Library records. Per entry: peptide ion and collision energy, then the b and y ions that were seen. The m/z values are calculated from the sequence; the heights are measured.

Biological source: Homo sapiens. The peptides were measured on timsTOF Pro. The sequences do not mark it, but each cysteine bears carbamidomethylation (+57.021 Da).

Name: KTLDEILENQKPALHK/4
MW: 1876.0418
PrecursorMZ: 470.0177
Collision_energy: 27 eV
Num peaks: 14
284.172 31 y2
343.234 84 b3
458.261 77 b4
468.293 34 y4
532.796 42 y9^2
565.346 70 y5
587.304 100 b5
589.338 40 y10^2
693.441 25 y6
700.388 19 b6
821.499 22 y7
824.457 47 y14^2
935.542 28 y8
1064.585 26 y9

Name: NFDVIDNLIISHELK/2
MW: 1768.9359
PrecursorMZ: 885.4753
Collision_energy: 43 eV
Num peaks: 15
262.119 96 b2
377.146 100 b3
476.214 54 b4
589.298 34 b5
613.330 39 y5
704.325 40 b6
726.414 65 y6
818.368 17 b7
839.499 40 y7
931.452 52 b8
952.583 36 y8
1044.536 18 b9
1066.625 17 y9
1181.652 48 y10
1294.737 46 y11

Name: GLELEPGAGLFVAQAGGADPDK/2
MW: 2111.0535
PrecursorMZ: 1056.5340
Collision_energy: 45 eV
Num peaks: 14
300.155 25 b3
359.193 52 y3
474.219 98 y4
542.282 100 b5
639.335 79 b6
767.393 39 b8
824.415 67 b9
929.432 94 y10
1084.567 47 b11
1175.569 33 y12
1254.673 33 b13
1288.653 55 y13
1345.675 8 y14
1570.786 54 y17

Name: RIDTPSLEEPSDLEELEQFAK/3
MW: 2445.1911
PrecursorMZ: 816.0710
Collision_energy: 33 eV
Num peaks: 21
365.218 100 y3
456.743 41 b8^2
486.267 36 b4
521.264 32 b9^2
611.304 45 y10^2
622.320 94 y5
670.352 41 b6
703.346 60 y12^2
735.404 67 y6
767.867 61 y13^2
783.436 50 b7
864.446 39 y7
912.479 71 b8
993.489 22 y8
1041.497 69 b18^2
1041.521 44 b9
1145.552 24 y20^2
1150.550 30 b20^2
1221.600 34 y10
1308.632 19 y11
1405.685 17 y12